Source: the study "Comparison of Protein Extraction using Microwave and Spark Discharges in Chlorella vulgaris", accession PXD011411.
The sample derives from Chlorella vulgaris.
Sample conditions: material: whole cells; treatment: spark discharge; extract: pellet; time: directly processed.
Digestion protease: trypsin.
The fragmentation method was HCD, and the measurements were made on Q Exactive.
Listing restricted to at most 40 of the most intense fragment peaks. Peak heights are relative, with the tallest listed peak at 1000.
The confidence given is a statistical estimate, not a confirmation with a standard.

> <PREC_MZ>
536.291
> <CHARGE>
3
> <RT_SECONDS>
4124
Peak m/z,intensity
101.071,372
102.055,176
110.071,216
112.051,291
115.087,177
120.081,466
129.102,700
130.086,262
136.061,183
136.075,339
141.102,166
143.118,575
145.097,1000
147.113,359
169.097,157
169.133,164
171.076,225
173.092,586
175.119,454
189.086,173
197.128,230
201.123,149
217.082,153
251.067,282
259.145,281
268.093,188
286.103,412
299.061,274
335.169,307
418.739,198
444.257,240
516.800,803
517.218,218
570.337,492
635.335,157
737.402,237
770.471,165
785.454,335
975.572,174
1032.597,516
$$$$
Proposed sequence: TADTSVPVVH(cam)VTAPR (about even)
Annotated peaks:
immonium H	110.071
a2	145.097
b2	173.092
y1	175.119
y7++	418.739
y4	444.257
y9++	516.800
y6	737.402
y9	1032.597